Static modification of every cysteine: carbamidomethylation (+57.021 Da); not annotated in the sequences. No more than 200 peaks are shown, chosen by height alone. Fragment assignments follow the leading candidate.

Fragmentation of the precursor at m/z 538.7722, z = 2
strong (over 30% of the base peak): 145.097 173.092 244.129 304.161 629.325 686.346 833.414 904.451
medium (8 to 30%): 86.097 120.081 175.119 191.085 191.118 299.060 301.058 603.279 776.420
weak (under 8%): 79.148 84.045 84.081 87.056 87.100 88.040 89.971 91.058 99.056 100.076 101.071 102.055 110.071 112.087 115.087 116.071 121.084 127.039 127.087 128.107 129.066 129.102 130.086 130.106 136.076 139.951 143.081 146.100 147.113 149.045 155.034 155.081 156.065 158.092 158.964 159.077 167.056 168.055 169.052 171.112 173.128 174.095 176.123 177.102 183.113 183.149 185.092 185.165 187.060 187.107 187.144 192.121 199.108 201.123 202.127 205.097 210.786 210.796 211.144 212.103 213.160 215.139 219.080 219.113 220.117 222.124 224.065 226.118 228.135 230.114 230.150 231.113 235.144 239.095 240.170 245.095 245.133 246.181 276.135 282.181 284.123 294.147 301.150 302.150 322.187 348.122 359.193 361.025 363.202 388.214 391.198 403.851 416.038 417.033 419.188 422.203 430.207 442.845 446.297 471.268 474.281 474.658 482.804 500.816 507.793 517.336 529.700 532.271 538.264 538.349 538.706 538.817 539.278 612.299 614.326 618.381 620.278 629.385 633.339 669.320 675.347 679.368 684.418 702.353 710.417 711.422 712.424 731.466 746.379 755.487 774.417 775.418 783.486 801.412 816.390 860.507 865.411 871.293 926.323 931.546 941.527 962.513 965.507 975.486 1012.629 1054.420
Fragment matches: [(84.045, "immonium E-H2O"), (86.097, "immonium L/I"), (87.100, "immonium L/I 13C"), (88.040, "immonium D"), (102.055, "immonium E"), (112.087, "immonium R-NH3"), (115.087, "int AA-CO"), (120.081, "immonium F"), (121.084, "immonium F 13C"), (143.081, "int AA"), (145.097, "a(2)"), (146.100, "a(2) 13C"), (155.081, "b(2)-H2O"), (158.092, "y(1)-NH3"), (173.092, "b(2)"), (174.095, "b(2) 13C"), (175.119, "y(1)"), (176.123, "y(1) 13C"), (177.102, "int FG-CO"), (183.149, "int PI-CO"), (191.118, "int AF-CO"), (192.121, "int AF-CO 13C"), (205.097, "int FG"), (211.144, "int PI"), (219.113, "int AF"), (220.117, "int AF 13C"), (226.118, "b(3)-H2O"), (244.129, "b(3)"), (245.133, "b(3) 13C"), (276.135, "int AFG"), (302.150, "int FGP"), (304.161, "y(2)"), (363.202, "a(4)"), (391.198, "b(4)"), (419.188, "y(3)"), (430.207, "b(5)-H2O"), (532.271, "y(4)"), (612.299, "y(5)-NH3"), (629.325, "y(5)"), (669.320, "y(6)-NH3"), (686.346, "y(6)"), (816.390, "y(7)-NH3"), (833.414, "y(7)"), (904.451, "y(8)"), (975.486, "y(9)")]
Suggested sequence: TAAFGPIDER
Confidence in the match: very high
Formula: C47H73N13O16
Error: +0.0 ppm
Bonds covered: 9 of 9
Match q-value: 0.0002
Protein: Protein-disulfide isomerase (NCAV_1309, A0A2K5AS67)
Stretches of unproven order: none

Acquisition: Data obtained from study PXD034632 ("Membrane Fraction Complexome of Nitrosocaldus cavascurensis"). Source organism: Candidatus Nitrosocaldus cavascurensis. Recorded for this sample: material: cell membrane fraction; medium: freshwater medium with 1 mM ammonium chloride and 1 mM pyruvate; setting: bioreactor batch culture at 68 °C, pH 7.0; extract: n-dodecyl-beta-D-maltoside solubilized membrane proteins, blue-native PAGE gel bands. Digestion enzyme: trypsin. The measurements were made on Q Exactive HF. Multiply charged fragments may be listed at their singly charged m/z, since the data were charge-deconvoluted.